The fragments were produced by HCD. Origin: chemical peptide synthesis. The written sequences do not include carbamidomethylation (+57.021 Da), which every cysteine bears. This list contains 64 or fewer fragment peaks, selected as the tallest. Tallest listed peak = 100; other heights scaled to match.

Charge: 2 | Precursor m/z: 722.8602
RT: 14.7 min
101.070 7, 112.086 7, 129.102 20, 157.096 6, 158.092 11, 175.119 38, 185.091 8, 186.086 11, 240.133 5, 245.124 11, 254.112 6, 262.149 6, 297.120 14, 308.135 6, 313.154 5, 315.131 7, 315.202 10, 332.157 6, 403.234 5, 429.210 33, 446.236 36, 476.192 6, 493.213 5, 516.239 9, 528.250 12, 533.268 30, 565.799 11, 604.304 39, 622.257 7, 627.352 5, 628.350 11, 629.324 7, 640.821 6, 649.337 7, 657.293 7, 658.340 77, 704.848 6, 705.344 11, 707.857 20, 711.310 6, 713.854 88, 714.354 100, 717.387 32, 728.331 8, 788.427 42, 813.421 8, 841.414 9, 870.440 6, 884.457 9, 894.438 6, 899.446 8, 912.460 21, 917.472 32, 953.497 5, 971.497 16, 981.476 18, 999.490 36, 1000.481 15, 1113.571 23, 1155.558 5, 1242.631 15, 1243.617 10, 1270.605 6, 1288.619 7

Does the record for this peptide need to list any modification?
No.

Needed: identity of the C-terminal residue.
Arginine, i.e. R.

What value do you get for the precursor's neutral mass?
1443.706 Da, i.e. (m/z − 1.00728) × 2.

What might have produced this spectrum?
EGQGREALASPSSR (high)

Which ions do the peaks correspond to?
- immonium Q, 101.070
- immonium R-NH3, 112.086
- int SP-CO, 157.096
- y1-NH3, 158.092
- y1, 175.119
- int SP, 185.091
- int GQ, 186.086
- y2-NH3, 245.124
- y2, 262.149
- b3-H2O, 297.120
- b3, 315.131
- y3-NH3, 332.157
- y4-NH3, 429.210
- y4, 446.236
- y5-NH3, 516.239
- b5, 528.250
- y5, 533.268
- y11++, 565.799
- y6, 604.304
- y13-H2O++, 649.337
- b6, 657.293
- y13++, 658.340
- b7-NH3, 711.310
- parent-H2O++, 713.854
- parent-NH3++, 714.354
- y7, 717.387
- b7, 728.331
- y8, 788.427
- a8, 813.421
- b8, 841.414
- a9, 884.457
- b9-H2O, 894.438
- y9-H2O, 899.446
- b9, 912.460
- y9, 917.472
- a10, 971.497
- b10-H2O, 981.476
- b10, 999.490
- y11-NH3, 1113.571
- b13, 1270.605